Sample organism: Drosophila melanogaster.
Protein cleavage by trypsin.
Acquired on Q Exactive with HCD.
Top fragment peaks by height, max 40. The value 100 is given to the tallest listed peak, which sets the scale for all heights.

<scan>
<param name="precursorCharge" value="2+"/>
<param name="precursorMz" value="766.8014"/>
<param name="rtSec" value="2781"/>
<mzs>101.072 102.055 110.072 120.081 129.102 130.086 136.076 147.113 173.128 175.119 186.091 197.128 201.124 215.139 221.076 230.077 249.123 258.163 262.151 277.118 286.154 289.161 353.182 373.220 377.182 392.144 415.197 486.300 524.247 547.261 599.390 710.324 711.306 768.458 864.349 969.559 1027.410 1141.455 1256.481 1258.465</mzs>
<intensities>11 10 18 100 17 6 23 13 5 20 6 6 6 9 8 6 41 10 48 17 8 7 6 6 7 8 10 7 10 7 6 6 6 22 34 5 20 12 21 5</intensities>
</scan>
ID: FEDNYN(-17.03)GGEFDSR
Confidence in the match: likely
Measured neutral mass: 1531.588 Da
Marked peaks: 102.055: imm(E); 120.081: imm(F); 136.076: imm(Y); 175.119: y1; 230.077: int DN; 249.123: a2; 262.151: y2; 277.118: b2; 377.182: y3; 392.144: b3; 524.247: y4; 864.349: y8; 1027.410: y9; 1141.455: y10; 1256.481: y11